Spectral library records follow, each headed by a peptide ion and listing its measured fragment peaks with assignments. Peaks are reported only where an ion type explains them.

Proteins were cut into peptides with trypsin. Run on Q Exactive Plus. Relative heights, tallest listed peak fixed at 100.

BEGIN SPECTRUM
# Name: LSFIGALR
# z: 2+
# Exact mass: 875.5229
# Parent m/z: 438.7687
86.097 100 "imm(L/I)"
120.081 76 "imm(F)"
173.128 21 "a2"
175.119 18 "y1"
201.123 13 "b2"
233.165 18 "int. FI-CO"
261.160 3 "int. FI"
330.181 10 "b3-H2O"
416.261 64 "y4"
529.345 35 "y5"
676.412 35 "y6"
763.444 31 "y7"
END SPECTRUM
P(correct): 0.95

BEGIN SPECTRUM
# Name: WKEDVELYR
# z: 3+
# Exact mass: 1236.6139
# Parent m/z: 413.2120
86.097 39 "imm(L/I)"
102.055 40 "imm(E)"
136.075 41 "imm(Y)"
158.092 10 "b2++"
159.091 33 "imm(W)"
175.119 60 "y1"
298.154 25 "b2-NH3"
315.180 6 "b2"
321.155 20 "y2-NH3"
338.181 74 "y2"
373.170 7 "int. KED"
451.265 100 "y3"
542.221 15 "b4-NH3"
559.250 23 "b4"
562.297 43 "y4-H2O"
580.307 63 "y4"
658.316 3 "b5"
679.373 7 "y5"
776.388 3 "y6-H2O"
794.403 9 "y6"
923.440 9 "y7"
END SPECTRUM
P(correct): 0.99

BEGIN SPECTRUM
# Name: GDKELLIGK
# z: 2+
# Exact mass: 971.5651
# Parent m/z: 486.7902
84.045 8 "imm(E-H2O)"
84.081 55 "imm(K-NH3)"
86.097 58 "imm(L/I)"
129.102 100 "y1-H2O"
130.086 19 "y1-NH3"
147.113 27 "y1"
186.124 16 "y2-H2O"
187.107 11 "y2-NH3"
204.134 68 "y2"
215.139 6 "int. EL-CO"
243.133 8 "int. EL"
283.140 9 "b3-H2O"
317.218 20 "y3"
356.218 10 "int. ELL"
400.766 7 "y7++"
430.192 10 "b4"
430.303 13 "y4"
543.279 9 "b5"
543.382 15 "y5"
638.352 7 "b6-H2O"
656.362 18 "b6"
672.429 22 "y6"
800.520 6 "y7"
END SPECTRUM
P(correct): 0.99

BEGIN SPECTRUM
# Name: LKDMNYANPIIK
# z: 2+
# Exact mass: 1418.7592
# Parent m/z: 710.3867
129.102 100 "y1-H2O"
130.086 7 "y1-NH3"
136.076 8 "imm(Y)"
147.112 16 "y1"
183.149 5 "int. PI-CO"
211.144 7 "int. PI"
242.185 12 "b2"
260.197 17 "y2"
339.203 3 "b3-H2O"
357.213 13 "b3"
361.117 3 "int. DMN"
470.334 28 "y4"
524.175 3 "int. DMNY"
584.373 4 "y5"
653.841 4 "y11++"
655.408 9 "y6"
818.468 15 "y7"
932.518 13 "y8"
950.438 16 "b8"
1063.554 12 "y9"
1160.557 3 "b10"
1178.587 36 "y10"
END SPECTRUM
P(correct): 0.99